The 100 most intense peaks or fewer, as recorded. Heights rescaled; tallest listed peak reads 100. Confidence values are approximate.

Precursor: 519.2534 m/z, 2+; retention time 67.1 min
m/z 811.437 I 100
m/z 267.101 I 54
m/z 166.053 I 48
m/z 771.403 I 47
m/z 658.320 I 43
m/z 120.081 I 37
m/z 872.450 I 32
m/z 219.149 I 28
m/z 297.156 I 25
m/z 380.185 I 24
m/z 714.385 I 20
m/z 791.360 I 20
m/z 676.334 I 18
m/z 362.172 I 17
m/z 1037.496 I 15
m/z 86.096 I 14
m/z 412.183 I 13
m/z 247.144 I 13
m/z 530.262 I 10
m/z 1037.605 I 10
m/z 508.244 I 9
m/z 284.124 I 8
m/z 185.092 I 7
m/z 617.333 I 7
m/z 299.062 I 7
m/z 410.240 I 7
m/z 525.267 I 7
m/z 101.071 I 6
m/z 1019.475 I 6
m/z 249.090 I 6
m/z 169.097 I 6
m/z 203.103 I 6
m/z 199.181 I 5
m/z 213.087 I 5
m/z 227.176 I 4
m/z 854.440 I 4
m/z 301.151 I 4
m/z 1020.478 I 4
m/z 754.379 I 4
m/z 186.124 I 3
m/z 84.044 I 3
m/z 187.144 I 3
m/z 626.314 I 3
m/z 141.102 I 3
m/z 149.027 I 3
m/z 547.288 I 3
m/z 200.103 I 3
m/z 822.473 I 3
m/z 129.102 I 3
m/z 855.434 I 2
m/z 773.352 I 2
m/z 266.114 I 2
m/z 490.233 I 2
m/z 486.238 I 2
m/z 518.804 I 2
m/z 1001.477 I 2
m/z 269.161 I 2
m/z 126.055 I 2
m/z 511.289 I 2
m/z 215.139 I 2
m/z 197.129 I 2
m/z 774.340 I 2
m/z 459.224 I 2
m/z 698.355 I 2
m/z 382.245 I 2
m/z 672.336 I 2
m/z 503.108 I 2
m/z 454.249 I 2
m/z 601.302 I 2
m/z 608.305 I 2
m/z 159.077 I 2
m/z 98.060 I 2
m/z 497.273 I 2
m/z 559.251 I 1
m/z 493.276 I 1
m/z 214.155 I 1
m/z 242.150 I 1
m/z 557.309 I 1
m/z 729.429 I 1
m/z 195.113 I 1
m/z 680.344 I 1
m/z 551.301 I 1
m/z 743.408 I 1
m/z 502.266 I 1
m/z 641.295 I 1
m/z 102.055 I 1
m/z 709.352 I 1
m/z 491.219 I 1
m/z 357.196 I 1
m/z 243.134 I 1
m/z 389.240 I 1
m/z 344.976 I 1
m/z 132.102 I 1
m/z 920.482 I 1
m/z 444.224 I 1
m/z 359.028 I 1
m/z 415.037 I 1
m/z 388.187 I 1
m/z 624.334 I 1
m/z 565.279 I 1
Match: FVDPAQITM[Oxidation] (99%)
PTMs: oxidation on M9; Elemental formula: C46H72N10O15S; Monoisotopic mass: 1036.4899 Da; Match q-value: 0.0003; Source protein: Ribonucleoside-diphosphate reductase large subunit (RRM1, P23921); Location: 33-41; Protein's organism: Homo sapiens; Measured neutral mass: 1036.492 Da; Order not fixed by the main ion series: F1-V2
Ions assigned:
* 84.044 = immonium Q-NH3
* 86.096 = immonium L/I
* 101.071 = immonium Q
* 102.055 = y1-CH4SO
* 120.081 = immonium F
* 141.102 = internal PA-CO
* 166.053 = y1
* 169.097 = internal PA
* 185.092 = internal DP-CO
* 187.144 = internal IT-CO
* 197.129 = internal IT-H2O
* 200.103 = internal AQ
* 203.103 = y2-CH4SO
* 213.087 = internal DP
* 214.155 = internal QI-CO
* 215.139 = internal IT
* 219.149 = a2
* 242.150 = internal QI
* 247.144 = b2
* 249.090 = y2-H2O
* 267.101 = y2
* 284.124 = internal DPA
* 297.156 = internal PAQ
* 362.172 = b3
* 380.185 = y3
* 410.240 = internal PAQI
* 412.183 = internal DPAQ
* 459.224 = b4
* 490.233 = y4-H2O
* 491.219 = y4-NH3
* 502.266 = a5
* 508.244 = y4
* 511.289 = internal PAQIT
* 530.262 = b5
* 641.295 = b6-NH3
* 658.320 = b6
* 676.334 = y6
* 743.408 = a7
* 754.379 = b7-NH3
* 771.403 = b7
* 773.352 = y7-H2O
* 774.340 = y7-NH3
* 791.360 = y7
* 854.440 = b8-H2O
* 872.450 = b8
* 1037.496 = parent

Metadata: The sample was prepared from Homo sapiens. Recorded for this sample: run type: fraction series; strain: SK-N-MC expressing HLA-A*02:01; material: cells; health: Ewing sarcoma; treatment: untreated; extract: HLA class I peptides (bb7.2 immunoprecipitation); fraction: 3. The experiment did not involve protease digestion of the sample. The instrument was Orbitrap Fusion.